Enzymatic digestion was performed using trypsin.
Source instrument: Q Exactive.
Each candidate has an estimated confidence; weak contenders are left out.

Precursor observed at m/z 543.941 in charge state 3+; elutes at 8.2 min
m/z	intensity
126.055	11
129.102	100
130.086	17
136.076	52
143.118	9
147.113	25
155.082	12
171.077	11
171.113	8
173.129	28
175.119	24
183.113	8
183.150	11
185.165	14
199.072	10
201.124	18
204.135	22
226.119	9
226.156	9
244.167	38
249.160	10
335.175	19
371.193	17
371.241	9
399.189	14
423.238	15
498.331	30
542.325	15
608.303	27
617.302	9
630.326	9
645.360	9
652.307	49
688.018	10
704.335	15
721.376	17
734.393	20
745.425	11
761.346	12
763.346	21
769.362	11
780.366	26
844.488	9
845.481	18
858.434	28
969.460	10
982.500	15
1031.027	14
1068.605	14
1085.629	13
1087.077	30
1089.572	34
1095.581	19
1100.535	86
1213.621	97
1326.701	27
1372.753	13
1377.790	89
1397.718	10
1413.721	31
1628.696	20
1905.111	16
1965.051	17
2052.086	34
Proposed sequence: ESSLLNQHICAVMGK
Assignment confidence: 0.99
Close rivals: none
Modifications: none
Elemental formula: C68H116N20O22S2
Calculated monoisotopic mass: 1628.8014 Da
Intensity explained: 33%
Bonds covered: 8 of 14
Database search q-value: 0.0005
Neutral mass: 1628.801 Da
Residues the ladder does not order: E1-S3, N6-Q7, I9-V12
Marked peaks: y1 = 147.113 | y2 = 204.135 | y3 = 335.175 | y7 = 721.376 | y8 = 858.434 | y10 = 1100.535 | y11 = 1213.621 | y12 = 1326.701 | y1-H2O = 129.102 | y1-NH3 = 130.086 | y9-NH3 = 969.460 | b2-H2O = 199.072 | b4-H2O = 399.189